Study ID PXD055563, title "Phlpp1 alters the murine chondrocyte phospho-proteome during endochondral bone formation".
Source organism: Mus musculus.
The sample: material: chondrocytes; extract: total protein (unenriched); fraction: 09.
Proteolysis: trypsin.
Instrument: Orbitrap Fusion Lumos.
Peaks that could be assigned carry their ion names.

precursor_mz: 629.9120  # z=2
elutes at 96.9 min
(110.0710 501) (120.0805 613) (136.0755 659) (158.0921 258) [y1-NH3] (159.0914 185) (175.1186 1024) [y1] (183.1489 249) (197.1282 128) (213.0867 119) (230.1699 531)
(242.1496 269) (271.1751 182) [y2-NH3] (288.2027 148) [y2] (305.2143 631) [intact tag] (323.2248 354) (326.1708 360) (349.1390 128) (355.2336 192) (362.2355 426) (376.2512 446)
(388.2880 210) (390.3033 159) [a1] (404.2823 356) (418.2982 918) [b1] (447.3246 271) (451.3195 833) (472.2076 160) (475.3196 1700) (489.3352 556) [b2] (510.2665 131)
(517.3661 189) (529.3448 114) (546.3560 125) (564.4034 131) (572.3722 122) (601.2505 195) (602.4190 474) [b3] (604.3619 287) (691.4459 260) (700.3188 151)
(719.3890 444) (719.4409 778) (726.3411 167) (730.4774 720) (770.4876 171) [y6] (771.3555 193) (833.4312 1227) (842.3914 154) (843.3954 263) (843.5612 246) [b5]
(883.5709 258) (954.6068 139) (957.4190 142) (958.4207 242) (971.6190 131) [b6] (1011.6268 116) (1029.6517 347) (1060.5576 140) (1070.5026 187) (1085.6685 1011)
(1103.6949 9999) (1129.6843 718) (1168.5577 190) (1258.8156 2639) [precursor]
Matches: {"(tmtpro)-LALLQQLR": "favoured", "(tmtpro)-LALQLQLR": "outside chance"}
The order of two neighbouring residues is in doubt.